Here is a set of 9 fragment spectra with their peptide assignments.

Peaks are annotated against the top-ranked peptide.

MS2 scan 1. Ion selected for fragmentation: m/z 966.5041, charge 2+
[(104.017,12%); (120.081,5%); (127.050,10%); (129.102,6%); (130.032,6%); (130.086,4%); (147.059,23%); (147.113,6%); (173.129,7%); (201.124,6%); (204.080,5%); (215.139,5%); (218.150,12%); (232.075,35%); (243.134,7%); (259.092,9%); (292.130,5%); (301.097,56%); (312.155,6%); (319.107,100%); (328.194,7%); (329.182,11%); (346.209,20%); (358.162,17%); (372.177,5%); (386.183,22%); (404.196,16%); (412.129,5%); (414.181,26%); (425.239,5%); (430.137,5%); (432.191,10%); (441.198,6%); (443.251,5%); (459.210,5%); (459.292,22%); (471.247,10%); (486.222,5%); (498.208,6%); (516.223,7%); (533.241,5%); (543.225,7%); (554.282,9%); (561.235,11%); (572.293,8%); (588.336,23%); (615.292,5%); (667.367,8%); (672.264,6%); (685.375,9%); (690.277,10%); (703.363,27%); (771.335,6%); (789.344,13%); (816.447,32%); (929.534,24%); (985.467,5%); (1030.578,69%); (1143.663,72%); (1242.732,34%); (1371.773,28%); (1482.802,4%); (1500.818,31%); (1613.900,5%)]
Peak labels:
147.11 y(1)+ +K
218.15 y(2)+ +A
346.21 y(3)+ +Q
459.29 y(4)+ +L
588.34 y(5)+ +E
703.36 y(6)+ +D
816.45 y(7)+ +I
929.53 y(8)+ +L
1030.58 y(9)+ +T
1143.66 y(10)+ +I
1242.73 y(11)+ +V
1371.77 y(12)+ +E
1500.82 y(13)+ +E
1613.90 y(14)+ +I
232.08 b(2)+ +C[+71.0371]G
319.11 b(3)+ +S
432.19 b(4)+ +I
561.24 b(5)+ +E
690.28 b(6)+ +E
789.34 b(7)+ +V
129.10 y(1)-H2O+
130.09 y(1)-NH3+
201.12 y(2)-NH3+
329.18 y(3)-NH3+
1482.80 y(13)-H2O+
301.10 b(3)-H2O+
414.18 b(4)-H2O+
543.23 b(5)-H2O+
672.26 b(6)-H2O+
771.34 b(7)-H2O+
985.47 b(9)-H2O+
147.06 a(1)+
204.08 a(2)+
404.20 a(4)+
533.24 a(5)+
215.14 IT internal
243.13 IE internal
259.09 EE internal
358.16 EEV internal
372.18 IEE internal
443.25 EVIT internal
459.21 SIEE internal
471.25 IEEV internal
486.22 DELQ internal
Hits:
#1 C[+71.0371]GSIEEVITLIDELQAK: 90%

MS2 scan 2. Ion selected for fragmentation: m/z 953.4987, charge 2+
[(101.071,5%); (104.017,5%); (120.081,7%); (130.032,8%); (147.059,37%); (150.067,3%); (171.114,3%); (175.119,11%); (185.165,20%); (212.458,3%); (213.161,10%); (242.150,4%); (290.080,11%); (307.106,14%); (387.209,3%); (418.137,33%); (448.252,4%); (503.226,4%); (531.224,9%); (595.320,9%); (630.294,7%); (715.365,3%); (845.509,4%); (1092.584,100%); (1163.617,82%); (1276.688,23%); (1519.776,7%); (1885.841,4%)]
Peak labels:
175.12 y(1)+ +R
448.25 y(4)+ +TTA
595.32 y(5)+ +F
1092.58 y(9)+
1163.62 y(10)+ +A
1276.69 y(11)+ +I
1519.78 y(13)+ +DQ
213.16 b(2)+ +VI
387.21 b(3)+ +C[+71.0371]
630.29 b(5)+ +DQ
185.17 a(2)+
242.15 QI internal
290.08 C[+71.0371]D internal
418.14 C[+71.0371]DQ internal
531.22 IC[+71.0371]DQ internal
101.07 imm(Q)
120.08 imm(F)
Hits:
#1 VIC[+71.0371]DQIAPTWIFTTAR: 90%

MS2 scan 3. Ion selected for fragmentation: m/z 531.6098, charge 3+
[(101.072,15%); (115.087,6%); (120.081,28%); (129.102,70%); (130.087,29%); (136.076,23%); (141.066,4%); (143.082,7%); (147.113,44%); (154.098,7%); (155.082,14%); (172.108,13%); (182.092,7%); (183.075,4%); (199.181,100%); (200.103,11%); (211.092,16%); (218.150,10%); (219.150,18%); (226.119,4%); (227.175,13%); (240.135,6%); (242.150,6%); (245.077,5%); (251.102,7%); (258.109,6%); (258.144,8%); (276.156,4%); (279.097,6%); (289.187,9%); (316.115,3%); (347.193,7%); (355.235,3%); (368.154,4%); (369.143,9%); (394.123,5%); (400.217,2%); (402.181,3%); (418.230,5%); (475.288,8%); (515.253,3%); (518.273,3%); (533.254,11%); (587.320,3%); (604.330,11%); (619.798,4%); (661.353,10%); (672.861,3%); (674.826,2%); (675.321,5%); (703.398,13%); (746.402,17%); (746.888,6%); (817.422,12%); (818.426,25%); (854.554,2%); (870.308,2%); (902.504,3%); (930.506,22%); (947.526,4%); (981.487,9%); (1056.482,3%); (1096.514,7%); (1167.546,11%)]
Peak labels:
147.11 y(1)+ +K
276.16 y(2)+ +E
347.19 y(3)+ +A
475.29 y(4)+ +K
604.33 y(5)+ +E
703.40 y(6)+ +V
818.43 y(7)+ +D
981.49 y(8)+ +Y
1096.51 y(9)+ +D
1167.55 y(10)+ +A
619.80 y(11)++ +A
227.18 b(2)+ +LI
355.24 b(3)+ +Q
129.10 y(1)-H2O+
130.09 y(1)-NH3+
258.14 y(2)-H2O+
674.83 y(12)-H2O++
675.32 y(12)-NH3++
199.18 a(2)+
115.09 AA-CO internal
143.08 AA internal
172.11 QA-CO internal
200.10 QA internal
242.15 IQ internal
251.10 DY-CO internal
258.11 AAD internal
279.10 DY internal
394.12 DYD internal
101.07 imm(Q)
136.08 imm(Y)
Hits:
#1 LIQAADYDVEKAEK: 99%

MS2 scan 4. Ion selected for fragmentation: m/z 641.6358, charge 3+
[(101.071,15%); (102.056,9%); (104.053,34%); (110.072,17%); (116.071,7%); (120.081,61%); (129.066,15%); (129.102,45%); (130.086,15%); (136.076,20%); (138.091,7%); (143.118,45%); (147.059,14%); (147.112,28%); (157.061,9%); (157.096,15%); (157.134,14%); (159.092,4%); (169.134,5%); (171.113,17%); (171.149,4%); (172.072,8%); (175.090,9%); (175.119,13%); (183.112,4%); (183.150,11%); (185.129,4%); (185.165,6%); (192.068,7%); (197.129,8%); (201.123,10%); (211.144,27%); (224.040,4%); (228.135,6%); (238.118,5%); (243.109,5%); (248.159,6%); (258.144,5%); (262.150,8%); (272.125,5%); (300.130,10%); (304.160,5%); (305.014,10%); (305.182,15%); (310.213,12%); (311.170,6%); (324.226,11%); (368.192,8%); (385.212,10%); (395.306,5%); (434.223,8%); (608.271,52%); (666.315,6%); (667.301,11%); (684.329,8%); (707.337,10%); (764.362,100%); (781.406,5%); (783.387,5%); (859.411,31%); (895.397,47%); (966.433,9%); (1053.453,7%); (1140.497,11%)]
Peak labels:
147.11 y(1)+ +K
248.16 y(2)+ +T
305.18 y(3)+ +G
434.22 y(4)+ +E
608.27 y(5)+ +C[+71.0371]
707.34 y(6)+ +V
764.36 y(7)+ +G
895.40 y(8)+ +M
966.43 y(9)+ +A
1140.50 y(11)+ +SS
129.07 b(2)+ +GA
243.11 b(3)+ +N
300.13 b(4)+ +G
684.33 b(8)+
783.39 b(9)+ +V
129.10 y(1)-H2O+
130.09 y(1)-NH3+
116.07 y(2)-NH3++
666.32 b(8)-H2O+
667.30 b(8)-NH3+
101.07 a(2)+
143.12 GI-CO internal
157.10 GV internal
171.11 GI internal
172.07 NG internal
272.13 DGV internal
102.06 imm(E)
104.05 imm(M)
Hits:
#1 GANGIDGVVSSAMGVC[+71.0371]EGTK: 90%

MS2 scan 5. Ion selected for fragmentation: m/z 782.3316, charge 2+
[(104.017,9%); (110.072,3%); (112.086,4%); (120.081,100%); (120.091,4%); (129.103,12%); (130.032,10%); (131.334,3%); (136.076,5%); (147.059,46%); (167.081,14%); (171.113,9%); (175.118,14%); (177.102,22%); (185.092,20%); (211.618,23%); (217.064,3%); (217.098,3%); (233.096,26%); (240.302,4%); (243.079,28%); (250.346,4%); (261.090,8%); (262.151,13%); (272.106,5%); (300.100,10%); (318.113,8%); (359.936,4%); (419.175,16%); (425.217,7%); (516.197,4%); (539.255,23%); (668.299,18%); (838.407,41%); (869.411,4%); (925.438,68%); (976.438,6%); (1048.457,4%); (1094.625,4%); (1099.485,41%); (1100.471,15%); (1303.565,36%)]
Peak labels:
175.12 y(1)+ +R
262.15 y(2)+ +S
425.22 y(3)+ +Y
539.26 y(4)+ +N
668.30 y(5)+ +E
838.41 y(7)+ +GI
925.44 y(8)+ +S
1099.49 y(9)+ +C[+71.0371]
1303.57 y(11)+ +GF
261.09 b(2)+ +EM
318.11 b(3)+ +G
243.08 b(2)-H2O+
300.10 b(3)-H2O+
233.10 a(2)+
171.11 GI internal
112.09 imm(R-NH3)
120.08 imm(F)
136.08 imm(Y)
Hits:
#1 EMGFC[+71.0371]SGIENYSR: 90%

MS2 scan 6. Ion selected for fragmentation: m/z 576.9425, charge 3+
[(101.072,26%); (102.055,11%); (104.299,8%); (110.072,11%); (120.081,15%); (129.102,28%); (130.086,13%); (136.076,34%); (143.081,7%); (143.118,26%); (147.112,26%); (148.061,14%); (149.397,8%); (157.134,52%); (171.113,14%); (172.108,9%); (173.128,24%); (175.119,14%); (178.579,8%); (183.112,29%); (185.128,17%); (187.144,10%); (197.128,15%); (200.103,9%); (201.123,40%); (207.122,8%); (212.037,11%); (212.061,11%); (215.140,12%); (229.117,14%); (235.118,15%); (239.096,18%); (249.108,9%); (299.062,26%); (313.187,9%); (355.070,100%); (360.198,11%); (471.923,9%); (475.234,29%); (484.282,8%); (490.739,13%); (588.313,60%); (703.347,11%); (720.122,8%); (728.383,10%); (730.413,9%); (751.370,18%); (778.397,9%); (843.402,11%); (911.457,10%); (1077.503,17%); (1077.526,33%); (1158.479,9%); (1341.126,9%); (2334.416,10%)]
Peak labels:
175.12 y(1)+ +R
360.20 y(3)+ +AN
588.31 y(5)+ +LD
751.37 y(6)+ +Y
475.23 b(4)+
703.35 b(6)+ +ID
229.12 b(4)-H2O++
1077.50 b(9)-CH4SO+
101.07 imm(Q)
120.08 imm(F)
136.08 imm(Y)
Hits:
#1 RGNFIDM(ox)QYLDANR: 90%

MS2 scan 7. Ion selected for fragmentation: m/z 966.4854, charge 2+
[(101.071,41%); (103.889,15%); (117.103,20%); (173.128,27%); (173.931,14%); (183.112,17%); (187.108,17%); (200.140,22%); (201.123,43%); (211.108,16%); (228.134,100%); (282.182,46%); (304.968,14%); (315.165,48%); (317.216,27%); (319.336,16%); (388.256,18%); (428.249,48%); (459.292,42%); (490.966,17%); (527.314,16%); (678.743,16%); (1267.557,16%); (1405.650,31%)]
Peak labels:
388.26 y(3)+ +LQK
459.29 y(4)+ +A
1405.65 y(12)+
201.12 b(2)+ +LS
428.25 b(4)+ +VQ
527.31 b(5)+ +V
183.11 b(2)-H2O+
282.18 b(3)-H2O+
173.13 a(2)+
187.11 SV internal
200.14 VQ-CO internal
228.13 VQ internal
315.17 SVQ internal
101.07 imm(Q)
Hits:
#1 LSVQVEEMDAELEALQK: 90%

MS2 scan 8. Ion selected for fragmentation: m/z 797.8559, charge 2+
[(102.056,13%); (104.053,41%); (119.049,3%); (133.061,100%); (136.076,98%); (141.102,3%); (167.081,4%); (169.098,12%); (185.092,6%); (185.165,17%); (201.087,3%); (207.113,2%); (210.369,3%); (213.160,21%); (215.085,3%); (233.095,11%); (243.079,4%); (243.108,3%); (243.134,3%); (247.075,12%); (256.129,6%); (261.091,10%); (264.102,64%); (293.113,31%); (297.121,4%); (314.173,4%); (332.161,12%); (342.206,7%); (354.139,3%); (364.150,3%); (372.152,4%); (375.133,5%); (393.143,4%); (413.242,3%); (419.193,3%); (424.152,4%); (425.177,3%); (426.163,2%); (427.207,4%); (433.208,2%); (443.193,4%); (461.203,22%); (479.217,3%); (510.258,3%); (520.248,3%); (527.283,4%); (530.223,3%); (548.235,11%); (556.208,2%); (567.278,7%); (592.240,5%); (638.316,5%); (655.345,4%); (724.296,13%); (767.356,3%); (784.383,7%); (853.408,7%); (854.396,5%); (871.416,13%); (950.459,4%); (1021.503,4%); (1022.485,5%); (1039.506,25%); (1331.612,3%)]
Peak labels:
133.06 y(1)+ +N
264.10 y(2)+ +M
393.14 y(3)+ +E
556.21 y(4)+ +Y
724.30 y(6)+ +PA
213.16 b(2)+ +VL
342.21 b(3)+ +E
413.24 b(4)+ +A
527.28 b(5)+ +N
655.35 b(7)+ +GA
784.38 b(8)+ +E
871.42 b(9)+ +S
1039.51 b(11)+ +PA
1331.61 b(13)+ +YE
247.08 y(2)-NH3+
375.13 y(3)-H2O+
510.26 b(5)-NH3+
567.28 b(6)-NH3+
638.32 b(7)-NH3+
767.36 b(8)-NH3+
853.41 b(9)-H2O+
854.40 b(9)-NH3+
950.46 b(10)-H2O+
1021.50 b(11)-H2O+
1022.49 b(11)-NH3+
185.17 a(2)+
141.10 PA-CO internal
167.08 SP-H2O internal
169.10 PA internal
185.09 SP internal
201.09 EA internal
233.10 EM-CO internal
243.08 EM-H2O internal
243.11 ANG internal
243.13 LE internal
256.13 SPA internal
261.09 EM internal
293.11 YE internal
314.17 LEA internal
332.16 PAY internal
364.15 AYE internal
372.15 EANG internal
419.19 SPAY internal
424.15 YEM internal
461.20 PAYE internal
592.24 PAYEM internal
102.06 imm(E)
104.05 imm(M)
136.08 imm(Y)
Hits:
#1 VLEANGAESPAYEMN: 99%

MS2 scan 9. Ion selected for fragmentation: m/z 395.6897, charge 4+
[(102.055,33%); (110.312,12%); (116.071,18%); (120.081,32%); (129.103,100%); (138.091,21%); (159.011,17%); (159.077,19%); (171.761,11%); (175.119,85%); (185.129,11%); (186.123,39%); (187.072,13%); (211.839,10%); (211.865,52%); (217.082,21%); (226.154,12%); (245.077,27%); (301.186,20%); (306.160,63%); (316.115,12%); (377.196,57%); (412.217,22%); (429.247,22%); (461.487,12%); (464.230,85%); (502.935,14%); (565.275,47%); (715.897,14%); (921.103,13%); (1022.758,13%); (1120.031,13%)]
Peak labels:
175.12 y(1)+ +R
306.16 y(2)+ +M
377.20 y(3)+ +A
464.23 y(4)+ +S
565.28 y(5)+ +T
186.12 b(2)+ +GK
429.25 b(4)+ +KD
412.22 b(4)-NH3+
159.08 SA internal
187.07 AD internal
217.08 DE-CO internal
245.08 DE internal
316.12 DEA internal
102.06 imm(E)
Hits:
#1 GKKDEADEAATSAMR: 99%

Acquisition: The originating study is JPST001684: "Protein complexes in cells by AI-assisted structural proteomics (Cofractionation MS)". Source organism: Bacillus subtilis subsp. subtilis str. 168. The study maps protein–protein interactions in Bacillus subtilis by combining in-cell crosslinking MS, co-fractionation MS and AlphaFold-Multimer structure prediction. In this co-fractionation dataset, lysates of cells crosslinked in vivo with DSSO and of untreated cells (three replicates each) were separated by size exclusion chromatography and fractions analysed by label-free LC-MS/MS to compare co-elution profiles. The proteins were cleaved with trypsin. Spectra were acquired on Q Exactive.